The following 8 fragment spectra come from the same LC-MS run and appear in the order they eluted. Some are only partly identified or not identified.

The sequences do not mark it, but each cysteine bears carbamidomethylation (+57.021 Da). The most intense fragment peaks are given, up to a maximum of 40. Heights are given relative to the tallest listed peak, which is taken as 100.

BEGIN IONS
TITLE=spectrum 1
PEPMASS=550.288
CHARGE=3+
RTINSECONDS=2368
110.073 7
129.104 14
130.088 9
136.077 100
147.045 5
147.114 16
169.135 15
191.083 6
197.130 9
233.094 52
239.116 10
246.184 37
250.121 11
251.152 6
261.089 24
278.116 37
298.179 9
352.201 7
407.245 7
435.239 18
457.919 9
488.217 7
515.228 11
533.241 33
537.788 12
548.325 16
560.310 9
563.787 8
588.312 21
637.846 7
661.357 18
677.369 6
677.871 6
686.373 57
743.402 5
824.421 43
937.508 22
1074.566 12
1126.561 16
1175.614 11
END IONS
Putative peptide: YNPVTHIYTAQDVK (almost certain, 99%)
Molecular formula: C75H113N19O23; Calculated mass: 1647.8257 Da; Species: Homo sapiens; Order not shown by the fragments: A10-D12
Assigned peaks: {"imm(H)": 110.073, "y1-H2O": 129.104, "y1-NH3": 130.088, "imm(Y)": 136.077, "y1": 147.114, "int(PV-CO)": 169.135, "int(PV)": 197.130, "int(TH)": 239.116, "y2": 246.184, "a2": 250.121, "int(HI)": 251.152, "b2-NH3": 261.089, "b2": 278.116, "int(PVT)": 298.179, "int(THI)": 352.201, "int(PVTH)": 435.239, "y12^3": 457.919, "y9^2": 537.788, "int(PVTHI)": 548.325, "y5": 560.310, "y10^2": 588.312, "y11^2": 637.846, "y6": 661.357, "y12-H2O^2": 677.369, "y12-H2O^2+i": 677.871, "y12^2": 686.373, "y13^2": 743.402, "y7": 824.421, "y8": 937.508, "y9": 1074.566, "y10": 1175.614}

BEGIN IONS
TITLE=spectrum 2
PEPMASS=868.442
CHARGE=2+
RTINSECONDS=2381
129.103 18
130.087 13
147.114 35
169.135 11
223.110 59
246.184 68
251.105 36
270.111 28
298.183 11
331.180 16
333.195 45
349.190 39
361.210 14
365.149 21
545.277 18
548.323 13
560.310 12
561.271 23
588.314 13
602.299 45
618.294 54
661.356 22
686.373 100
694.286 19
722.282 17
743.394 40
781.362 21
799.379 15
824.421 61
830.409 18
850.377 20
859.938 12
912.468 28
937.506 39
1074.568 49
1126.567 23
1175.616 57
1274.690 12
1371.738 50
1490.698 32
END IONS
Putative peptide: SYNPVTHIYTAQDVK (almost certain, 99%)
Molecular formula: C78H118N20O25; Calculated mass: 1734.8577 Da; Species: Homo sapiens; Order not shown by the fragments: S1-Y2, A11-Q12
Assigned peaks: {"y1-H2O": 129.103, "y1-NH3": 130.087, "y1": 147.114, "a2": 223.110, "y2": 246.184, "b2": 251.105, "y3": 361.210, "b3": 365.149, "int(PVTHI)": 548.323, "y5": 560.310, "b5": 561.271, "y10^2": 588.314, "y6": 661.356, "y12^2": 686.373, "y13^2": 743.394, "b7-H2O": 781.362, "b7": 799.379, "y7": 824.421, "precursor-NH3^2": 859.938, "b8": 912.468, "y8": 937.506, "y9": 1074.568, "y10": 1175.616, "y11": 1274.690, "y12": 1371.738, "b13": 1490.698}

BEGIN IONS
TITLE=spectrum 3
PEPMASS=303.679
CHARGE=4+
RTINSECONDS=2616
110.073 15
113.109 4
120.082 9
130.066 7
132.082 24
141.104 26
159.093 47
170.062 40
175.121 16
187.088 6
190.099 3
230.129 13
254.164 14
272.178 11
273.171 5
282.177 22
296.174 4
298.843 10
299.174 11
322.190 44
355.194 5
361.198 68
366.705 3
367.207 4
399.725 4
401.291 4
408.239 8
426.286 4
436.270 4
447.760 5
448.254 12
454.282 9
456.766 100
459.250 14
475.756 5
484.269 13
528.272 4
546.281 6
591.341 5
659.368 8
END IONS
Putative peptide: (ac)-SLGPRISRQR (about even, 45%)
Assigned peaks: {"y1": 175.121, "precursor-H2O^4": 299.174}

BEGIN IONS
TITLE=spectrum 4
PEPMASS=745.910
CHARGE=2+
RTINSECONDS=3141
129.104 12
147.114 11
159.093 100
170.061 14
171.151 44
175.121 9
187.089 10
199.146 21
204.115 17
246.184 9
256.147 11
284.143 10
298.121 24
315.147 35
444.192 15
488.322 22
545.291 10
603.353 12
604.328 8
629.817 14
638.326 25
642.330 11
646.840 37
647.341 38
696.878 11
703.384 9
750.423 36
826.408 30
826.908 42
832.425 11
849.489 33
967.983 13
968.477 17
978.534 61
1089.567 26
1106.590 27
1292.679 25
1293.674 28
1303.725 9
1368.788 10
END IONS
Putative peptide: VVWQEVFDNKVK (almost certain, 99%)
Molecular formula: C70H107N17O19; Calculated mass: 1489.7929 Da; Species: Homo sapiens; Order not shown by the fragments: N9-K10
Assigned peaks: {"y1-H2O": 129.104, "y1": 147.114, "imm(W)": 159.093, "a2": 171.151, "b2": 199.146, "y2": 246.184, "int(WQ)": 315.147, "int(WQE)": 444.192, "y4": 488.322, "y9-NH3^2": 545.291, "y5": 603.353, "y10-NH3^2": 638.326, "b5": 642.330, "y10^2": 646.840, "y10^2+i": 647.341, "y6": 750.423, "y7": 849.489, "y8": 978.534, "y9-NH3": 1089.567, "y9": 1106.590, "y10": 1292.679, "y10+i": 1293.674}

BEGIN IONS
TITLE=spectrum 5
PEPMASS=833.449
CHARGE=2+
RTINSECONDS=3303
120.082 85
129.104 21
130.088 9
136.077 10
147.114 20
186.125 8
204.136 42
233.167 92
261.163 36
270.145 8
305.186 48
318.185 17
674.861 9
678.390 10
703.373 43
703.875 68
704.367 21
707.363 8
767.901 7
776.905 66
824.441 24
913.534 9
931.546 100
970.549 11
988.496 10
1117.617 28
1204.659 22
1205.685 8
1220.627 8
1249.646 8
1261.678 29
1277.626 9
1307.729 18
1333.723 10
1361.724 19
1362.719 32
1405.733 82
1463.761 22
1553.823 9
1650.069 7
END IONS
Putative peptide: LFGSGSWPRPYLTGK (almost certain, 99%)
Molecular formula: C79H116N20O20; Calculated mass: 1664.8675 Da; Species: Homo sapiens; Order not shown by the fragments: P8-R9, P10-L12
Assigned peaks: {"imm(F)": 120.082, "y1-H2O": 129.104, "y1-NH3": 130.088, "imm(Y)": 136.077, "y1": 147.114, "y2-H2O": 186.125, "y2": 204.136, "a2": 233.167, "b2": 261.163, "y3": 305.186, "b3": 318.185, "y12^2": 674.861, "y6": 678.390, "y13^2": 703.373, "y13^2+i": 703.875, "y14-H2O^2": 767.901, "y14^2": 776.905, "precursor-H2O^2": 824.441, "y8-H2O": 913.534, "y8": 931.546, "b9": 988.496, "y9": 1117.617, "y10": 1204.659, "y11": 1261.678, "a12": 1333.723, "b12": 1361.724, "y13": 1405.733}

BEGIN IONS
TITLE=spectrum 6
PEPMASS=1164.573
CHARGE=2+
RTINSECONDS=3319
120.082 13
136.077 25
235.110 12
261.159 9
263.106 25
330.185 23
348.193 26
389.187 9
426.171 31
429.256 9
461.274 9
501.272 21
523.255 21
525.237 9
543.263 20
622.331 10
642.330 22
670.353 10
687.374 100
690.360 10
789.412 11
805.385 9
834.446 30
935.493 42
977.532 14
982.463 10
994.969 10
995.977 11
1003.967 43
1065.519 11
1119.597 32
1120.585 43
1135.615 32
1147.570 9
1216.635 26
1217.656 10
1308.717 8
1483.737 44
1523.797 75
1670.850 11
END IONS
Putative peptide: IVDDQSFPYQSITFPELSNK (highly likely, 90%)
Molecular formula: C106H158N24O35; Calculated mass: 2327.1321 Da; Species: Homo sapiens; Order not shown by the fragments: I1-S6, P8-Y9, S11-I12, P15-E16, N19-K20
Assigned peaks: {"imm(F)": 120.082, "imm(Y)": 136.077, "int(SF)": 235.110, "y2": 261.159, "y3-H2O": 330.185, "y3": 348.193, "int(PYQ)": 389.187, "y4": 461.274, "y6-NH3": 670.353, "y6": 687.374, "int(PYQSIT)": 690.360, "b7": 805.385, "y7": 834.446, "y8": 935.493, "b9": 1065.519, "y10": 1135.615, "y13": 1523.797, "y14": 1670.850}

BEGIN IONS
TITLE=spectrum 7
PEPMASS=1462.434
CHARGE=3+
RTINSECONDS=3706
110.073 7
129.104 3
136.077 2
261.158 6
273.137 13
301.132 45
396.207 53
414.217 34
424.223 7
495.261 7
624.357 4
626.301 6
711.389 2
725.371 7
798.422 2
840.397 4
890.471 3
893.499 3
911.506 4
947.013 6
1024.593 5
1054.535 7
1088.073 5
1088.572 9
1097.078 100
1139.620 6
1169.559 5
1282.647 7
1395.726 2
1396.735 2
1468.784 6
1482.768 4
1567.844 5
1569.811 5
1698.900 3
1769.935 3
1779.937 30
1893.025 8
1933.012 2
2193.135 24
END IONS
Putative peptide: (ac)-IEDFPRFPHRGLLLDTSRHYLPLSSILDTLDVMAYNK (highly likely, 90%)
Molecular formula: C200H310N52O57S; Calculated mass: 4384.2678 Da; Species: Homo sapiens; Order not shown by the fragments: I1-Y20, P22-L23, T29-L30, N36-K37
Assigned peaks: {"imm(H)": 110.073, "y1-H2O": 129.104, "imm(Y)": 136.077, "y2": 261.158, "int(HY-CO)": 273.137, "int(HY)": 301.132, "int(HYL)": 414.217, "y3": 424.223, "y4": 495.261, "y5": 626.301, "y6": 725.371, "y7": 840.397, "y16^2": 890.471, "y17^2": 947.013, "y9": 1054.535, "b18-NH3^2": 1088.572, "y10": 1169.559, "y11": 1282.647, "y12": 1395.726, "y12+i": 1396.735, "y13": 1482.768, "y14": 1569.811, "y16": 1779.937, "y17": 1893.025, "b16-NH3": 1933.012}

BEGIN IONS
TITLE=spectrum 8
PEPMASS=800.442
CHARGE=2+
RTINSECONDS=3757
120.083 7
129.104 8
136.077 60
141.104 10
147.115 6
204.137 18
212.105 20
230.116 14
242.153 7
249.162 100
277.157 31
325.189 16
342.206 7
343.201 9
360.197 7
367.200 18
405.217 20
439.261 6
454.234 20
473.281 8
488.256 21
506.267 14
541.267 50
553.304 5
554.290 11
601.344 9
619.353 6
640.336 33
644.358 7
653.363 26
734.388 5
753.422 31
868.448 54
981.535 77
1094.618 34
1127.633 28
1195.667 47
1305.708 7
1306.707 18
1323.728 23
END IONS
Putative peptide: YIQTLLDIVSSYGK (almost certain, 99%)
Molecular formula: C74H118N16O23; Calculated mass: 1598.8556 Da; Species: Homo sapiens; Order not shown by the fragments: Y1-I2
Assigned peaks: {"y1-H2O": 129.104, "imm(Y)": 136.077, "y1": 147.115, "y2": 204.137, "int(QT-H2O)": 212.105, "int(QT)": 230.116, "int(IQ)": 242.153, "a2": 249.162, "b2": 277.157, "int(IQT-H2O)": 325.189, "int(LLD)": 342.206, "int(IQT)": 343.201, "y3": 367.200, "b3": 405.217, "y4": 454.234, "b4-H2O": 488.256, "b4": 506.267, "y5": 541.267, "b5-H2O": 601.344, "b5": 619.353, "y6": 640.336, "y12-H2O^2": 653.363, "y7": 753.422, "y8": 868.448, "y9": 981.535, "y10": 1094.618, "y11": 1195.667, "y12-H2O": 1305.708, "y12-NH3": 1306.707, "y12": 1323.728}

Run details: Species sampled: Homo sapiens. Fragmentation: HCD.